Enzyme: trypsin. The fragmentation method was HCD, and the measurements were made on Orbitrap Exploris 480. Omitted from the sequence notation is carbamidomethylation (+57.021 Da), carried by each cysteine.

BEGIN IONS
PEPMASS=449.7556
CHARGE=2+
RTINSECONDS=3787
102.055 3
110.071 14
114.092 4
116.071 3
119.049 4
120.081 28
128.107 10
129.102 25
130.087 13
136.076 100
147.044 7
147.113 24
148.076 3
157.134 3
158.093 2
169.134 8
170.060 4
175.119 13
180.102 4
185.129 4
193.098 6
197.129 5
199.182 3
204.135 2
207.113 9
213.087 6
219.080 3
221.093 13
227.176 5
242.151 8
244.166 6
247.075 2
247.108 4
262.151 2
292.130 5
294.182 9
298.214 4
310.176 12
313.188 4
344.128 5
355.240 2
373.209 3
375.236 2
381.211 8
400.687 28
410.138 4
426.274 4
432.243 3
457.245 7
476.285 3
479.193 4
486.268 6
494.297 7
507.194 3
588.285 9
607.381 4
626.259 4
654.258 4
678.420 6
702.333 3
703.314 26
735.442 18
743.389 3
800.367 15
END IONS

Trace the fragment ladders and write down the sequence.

A precursor at m/z 449.7556 with charge 2+ means a neutral mass of 897.497 Da.

Here is the y series, read from the C-terminus and starting from water plus a proton (19.018):
y1 147.113: +128.095 = K
y2 310.176: +163.063 = Y
y3 381.211: +71.035 = A
y4 494.297: +113.086 = L/I
y5 607.381: +113.084 = L/I
y6 678.420: +71.039 = A
y7 735.442: +57.022 = G
Last y ion to MH+: 163.06 = Y

The b ladder begins at 1.007 (a proton) and is read from the N-terminus:
b2 221.093: +220.086 = a gap consistent with G + Y
b3 292.130: +71.037 = A

The match is the peptide YGALLAYK. Its calculated mass is 897.496 Da. Note that the steps do not separate L from I.

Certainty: 99%
Annotated peaks: 129.102 y1-H2O; 130.087 y1-NH3; 136.076 Imm-Y; 147.113 y1; 193.098 a2; 221.093 b2; 242.151 int GAL; 292.130 b3; 298.214 int ALL; 310.176 y2; 381.211 y3; 476.285 y4-H2O; 494.297 y4; 607.381 y5; 678.420 y6; 735.442 y7